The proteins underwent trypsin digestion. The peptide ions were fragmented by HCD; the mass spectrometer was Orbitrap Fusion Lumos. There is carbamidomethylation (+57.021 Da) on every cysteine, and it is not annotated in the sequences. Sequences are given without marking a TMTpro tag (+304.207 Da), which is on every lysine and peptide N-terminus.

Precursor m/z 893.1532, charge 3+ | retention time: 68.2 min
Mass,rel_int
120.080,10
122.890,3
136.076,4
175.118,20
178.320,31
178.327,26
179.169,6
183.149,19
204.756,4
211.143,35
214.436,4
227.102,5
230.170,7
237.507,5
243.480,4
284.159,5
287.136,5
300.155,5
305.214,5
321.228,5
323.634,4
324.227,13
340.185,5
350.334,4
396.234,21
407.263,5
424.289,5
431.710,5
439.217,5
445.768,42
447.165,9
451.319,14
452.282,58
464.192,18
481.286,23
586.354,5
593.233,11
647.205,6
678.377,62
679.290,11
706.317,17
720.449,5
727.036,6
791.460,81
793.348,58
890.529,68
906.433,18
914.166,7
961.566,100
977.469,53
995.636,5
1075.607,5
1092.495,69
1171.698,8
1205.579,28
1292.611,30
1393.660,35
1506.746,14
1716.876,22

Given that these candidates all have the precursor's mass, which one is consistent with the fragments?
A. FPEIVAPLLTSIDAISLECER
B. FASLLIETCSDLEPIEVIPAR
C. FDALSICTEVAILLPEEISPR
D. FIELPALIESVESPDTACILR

A; FPEIVAPLLTSIDAISLECER.

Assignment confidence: very high, 99%
Assigned peaks: b6 at 961.566; b4 at 791.460; y9 at 1092.495; b5 at 890.529; b3 at 678.377; b1 at 452.282; y6 at 793.348; y8 at 977.469; internal PL at 211.143; y12 at 1393.660; y11 at 1292.611; y10 at 1205.579; y15 at 1716.876; y1 at 175.118; internal PL-28 at 183.149; y7 at 906.433; y3 at 464.192; y5 at 706.317; y13 at 1506.746; internal PLL at 324.227; y4 at 593.233; imm(F) at 120.080; y3-17 at 447.165; b8 at 1171.698; internal PEI at 340.185; whole tag at 305.214; internal PE at 227.102; a1 at 424.289; internal IDA at 300.155; y2-17 at 287.136